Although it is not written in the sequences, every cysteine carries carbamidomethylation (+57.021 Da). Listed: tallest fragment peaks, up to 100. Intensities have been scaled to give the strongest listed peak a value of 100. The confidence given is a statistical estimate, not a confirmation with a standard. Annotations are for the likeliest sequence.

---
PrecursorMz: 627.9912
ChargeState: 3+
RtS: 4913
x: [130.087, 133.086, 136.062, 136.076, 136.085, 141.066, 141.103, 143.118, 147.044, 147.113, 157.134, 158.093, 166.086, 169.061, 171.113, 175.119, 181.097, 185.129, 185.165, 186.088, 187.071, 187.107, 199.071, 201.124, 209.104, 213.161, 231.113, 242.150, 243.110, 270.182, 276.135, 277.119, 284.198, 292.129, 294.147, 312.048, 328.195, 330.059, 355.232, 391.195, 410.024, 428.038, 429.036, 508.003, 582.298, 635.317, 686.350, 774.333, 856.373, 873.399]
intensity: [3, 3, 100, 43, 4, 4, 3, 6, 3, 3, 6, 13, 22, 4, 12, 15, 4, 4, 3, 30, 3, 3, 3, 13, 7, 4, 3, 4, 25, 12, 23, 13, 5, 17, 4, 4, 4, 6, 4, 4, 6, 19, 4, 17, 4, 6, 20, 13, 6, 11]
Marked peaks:
166.086	y1
294.147	y2
186.088	b2
243.110	b3
774.333	b8
873.399	b9
276.135	y2-H2O
277.119	y2-NH3
169.061	b2-NH3
856.373	b9-NH3
158.093	a2
242.150	internal-AGI
270.182	internal-VVA
284.198	internal-VAL
355.232	internal-ALGL
136.076	Imm-Y
Candidate sequences:
1) NAGISTDDVVALGLVYQF - 0.90
Calculated monoisotopic mass: 1880.9520 Da
Mass error: -0.1 ppm
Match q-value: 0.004
Neutral mass: 1880.952 Da
Residues whose order the peaks leave open: N1-A2, I4-D8, V10-Y16

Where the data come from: The sample was prepared from Klebsiella pneumoniae. Digestion: trypsin. Instrument used: TripleTOF 5600.